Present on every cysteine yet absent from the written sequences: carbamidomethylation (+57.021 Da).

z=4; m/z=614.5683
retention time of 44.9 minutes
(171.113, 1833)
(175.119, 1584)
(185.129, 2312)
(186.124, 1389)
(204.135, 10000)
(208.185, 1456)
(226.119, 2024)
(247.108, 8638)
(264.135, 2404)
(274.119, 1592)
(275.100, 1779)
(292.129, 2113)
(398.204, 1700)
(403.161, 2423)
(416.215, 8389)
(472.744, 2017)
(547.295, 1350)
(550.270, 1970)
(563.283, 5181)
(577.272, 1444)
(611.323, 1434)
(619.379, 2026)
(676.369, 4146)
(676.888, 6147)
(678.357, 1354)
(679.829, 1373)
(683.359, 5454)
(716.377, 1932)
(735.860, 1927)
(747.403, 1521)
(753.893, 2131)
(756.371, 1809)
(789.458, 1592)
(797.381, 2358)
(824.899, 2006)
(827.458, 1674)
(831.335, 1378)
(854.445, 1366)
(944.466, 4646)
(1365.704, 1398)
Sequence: QYQWENIKPQVDHIIFPDGK [0.90]
Calculated monoisotopic mass: 2454.2332 Da | Share of listed intensity explained: 55% | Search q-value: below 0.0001 | Precursor neutral mass: 2454.244 Da | Order taken from the database: Q1-Y2, Q3-I7, P9-H13, P17-D18, G19-K20
Matched peaks:
mz,ion
204.135,y2
416.215,y4
563.283,y5
676.369,y6
789.458,y7
1365.704,y12
683.359,y12²⁺
747.403,y13²⁺
292.129,b2
186.124,y2-H2O
398.204,y4-H2O
274.119,b2-H2O
275.100,b2-NH3
403.161,b3-NH3
831.335,b6-H2O
756.371,b12-H2O²⁺
824.899,b13-H2O²⁺
264.135,a2
226.119,int PQ
577.272,int PQVDH

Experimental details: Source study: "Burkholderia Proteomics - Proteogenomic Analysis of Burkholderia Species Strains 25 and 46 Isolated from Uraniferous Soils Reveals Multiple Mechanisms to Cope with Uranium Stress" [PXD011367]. The sample comes from Burkholderia sp. H5.7(2011). Experimental condition: strain: SRS-46; genome: SAMN08567954; material: cells; treatment: untreated (no uranium); dose: 0 µM uranium; time: 1 day; medium: 4 M medium with 0.04% yeast extract. Peptides were generated by digestion with trypsin. The measurements were made on Q Exactive.